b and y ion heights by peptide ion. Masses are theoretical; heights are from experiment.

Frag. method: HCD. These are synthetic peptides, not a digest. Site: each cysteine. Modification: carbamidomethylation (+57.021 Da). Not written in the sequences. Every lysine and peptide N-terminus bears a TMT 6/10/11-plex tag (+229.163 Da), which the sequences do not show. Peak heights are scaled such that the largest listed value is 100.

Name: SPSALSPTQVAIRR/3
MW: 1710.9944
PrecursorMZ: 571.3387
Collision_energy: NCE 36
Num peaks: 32
175.119 69 y1
222.656 1 y3^2
258.174 4 y4^2
307.708 6 y5^2
317.202 49 b1
331.220 4 y2
371.738 8 y6^2
414.255 1 b2
422.262 2 y7^2
444.304 6 y3
470.788 53 y8^2
501.287 15 b3
514.304 21 y9^2
515.341 20 y4
570.846 47 y10^2
572.324 100 b4
606.365 4 y11^2
614.410 16 y5
649.881 6 y12^2
685.408 70 b5
698.407 69 y13^2
769.449 36 b13^2
772.440 90 b6
843.516 10 y7
940.569 21 y8
970.541 8 b8
1027.601 8 y9
1098.599 5 b9
1140.685 2 y10
1197.668 2 b10
1268.705 1 b11
1381.789 2 b12

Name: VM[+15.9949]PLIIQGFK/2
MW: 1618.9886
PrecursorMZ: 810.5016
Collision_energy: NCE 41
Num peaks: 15
329.239 100 b1
376.276 50 y1
476.274 22 b2
523.344 22 y2
524.342 3 y7^2
573.327 3 b3
580.366 64 y3
686.411 12 b4
708.424 41 y4
799.495 8 b5
821.508 42 y5
912.579 2 b6
934.592 15 y6
1047.676 4 y7
1144.729 18 y8

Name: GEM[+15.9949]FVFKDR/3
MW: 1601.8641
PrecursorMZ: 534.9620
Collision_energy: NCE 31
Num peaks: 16
175.119 100 y1
287.192 2 b1
290.146 2 y2
324.206 1 y3^2
397.740 5 y4^2
416.234 16 b2
447.274 5 y5^2
520.808 7 y6^2
563.270 14 b3
594.326 8 y7^2
657.370 5 b7^2
710.338 18 b4
714.883 74 b8^2
794.472 6 y4
809.406 5 b5
893.541 1 y5

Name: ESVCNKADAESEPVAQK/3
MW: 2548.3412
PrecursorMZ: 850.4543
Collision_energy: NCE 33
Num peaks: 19
359.213 16 b1
376.276 26 y1
386.250 5 y5^2
504.334 24 y2
575.371 26 y3
588.826 16 b6^2
624.345 7 b7^2
681.858 100 b8^2
717.377 9 b9^2
771.493 64 y5
781.898 34 b10^2
825.414 17 b11^2
889.935 66 b12^2
938.462 15 b13^2
987.567 23 y7
987.996 8 b14^2
1023.514 14 b15^2
1096.075 16 y16^2
1187.647 38 y9

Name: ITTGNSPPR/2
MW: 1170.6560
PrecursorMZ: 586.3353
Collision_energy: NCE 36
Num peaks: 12
175.119 73 y1
343.254 36 b1
369.224 42 y3
444.302 17 b2
456.257 14 y4
545.350 16 b3
602.371 19 b4
627.321 19 y6
716.414 79 b5
728.369 25 y7
803.446 98 b6
829.416 100 y8

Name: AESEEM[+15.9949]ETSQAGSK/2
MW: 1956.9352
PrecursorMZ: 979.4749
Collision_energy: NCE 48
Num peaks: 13
301.207 88 b1
376.276 54 y1
430.250 100 b2
463.308 29 y2
517.282 52 b3
520.329 53 y3
591.366 38 y4
646.325 72 b4
719.425 10 y5
775.367 60 b5
806.457 21 y6
907.505 8 y7
1036.547 4 y8

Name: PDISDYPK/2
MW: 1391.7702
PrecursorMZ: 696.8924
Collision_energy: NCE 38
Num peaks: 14
327.223 1 b1
376.276 36 y1
442.250 100 b2
473.328 100 y2
555.334 17 b3
636.392 69 y3
642.366 10 b4
751.419 8 y4
757.393 90 b5
838.451 14 y5
920.456 19 b6
951.535 13 y6
1017.509 1 b7
1066.562 3 y7

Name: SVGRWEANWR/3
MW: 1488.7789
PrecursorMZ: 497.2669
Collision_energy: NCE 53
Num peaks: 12
175.119 100 y1
315.200 20 b4^2
317.202 86 b1
361.198 16 y2
408.240 2 b5^2
416.271 30 b2
472.761 12 b6^2
473.292 26 b3
475.241 9 y3
546.278 28 y4
675.321 13 y5
861.400 6 y6

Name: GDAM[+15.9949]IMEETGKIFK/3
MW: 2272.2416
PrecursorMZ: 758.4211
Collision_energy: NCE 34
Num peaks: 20
287.192 12 b1
376.276 87 y1
402.219 94 b2
473.256 28 b3
497.347 22 y4^2
523.344 58 y2
525.857 48 y5^2
576.381 100 y6^2
620.291 22 b4
636.428 42 y3
640.903 66 y7^2
705.424 22 y8^2
770.944 34 y9^2
819.418 21 b11^2
827.486 23 y10^2
864.416 6 b6
875.960 16 b12^2
936.522 7 y12^2
949.494 9 b13^2
1122.501 5 b8

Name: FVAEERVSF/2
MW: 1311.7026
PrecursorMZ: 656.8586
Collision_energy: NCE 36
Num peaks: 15
166.086 21 y1
253.118 28 y2
377.239 51 b1
476.307 43 b2
481.269 57 b6^2
508.288 32 y4
530.803 7 b7^2
547.344 51 b3
574.319 17 b8^2
637.330 75 y5
676.387 100 b4
766.373 7 y6
805.429 40 b5
837.410 39 y7
936.479 60 y8

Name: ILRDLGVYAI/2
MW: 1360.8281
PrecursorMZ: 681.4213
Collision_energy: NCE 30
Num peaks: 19
132.102 6 y1
203.139 16 y2
343.254 7 b1
366.202 7 y3
420.779 4 b5^2
449.290 5 b6^2
456.338 1 b2
498.824 22 b7^2
580.355 68 b8^2
612.439 2 b3
615.874 100 b9^2
635.376 2 y6
727.466 8 b4
897.572 2 b6
906.504 1 y8
996.640 10 b7
1019.588 4 y9
1159.704 6 b8
1230.741 2 b9

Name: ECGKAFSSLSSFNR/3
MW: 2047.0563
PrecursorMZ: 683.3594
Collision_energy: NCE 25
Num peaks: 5
175.119 50 y1
576.318 100 b6^2
719.892 50 b9^2
845.433 50 y13^2
937.480 100 b13^2

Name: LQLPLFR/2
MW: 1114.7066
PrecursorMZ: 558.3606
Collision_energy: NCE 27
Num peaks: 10
175.119 100 y1
322.187 5 y2
343.254 49 b1
471.313 38 b2
532.324 31 y4
584.397 93 b3
645.408 22 y5
773.467 50 y6
794.534 58 b5
941.602 43 b6

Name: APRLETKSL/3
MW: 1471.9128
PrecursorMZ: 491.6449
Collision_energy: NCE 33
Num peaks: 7
219.134 67 y2
277.684 67 b3^2
301.207 67 b1
398.748 100 b5^2
576.392 67 y3
586.864 67 y8^2
677.440 100 y4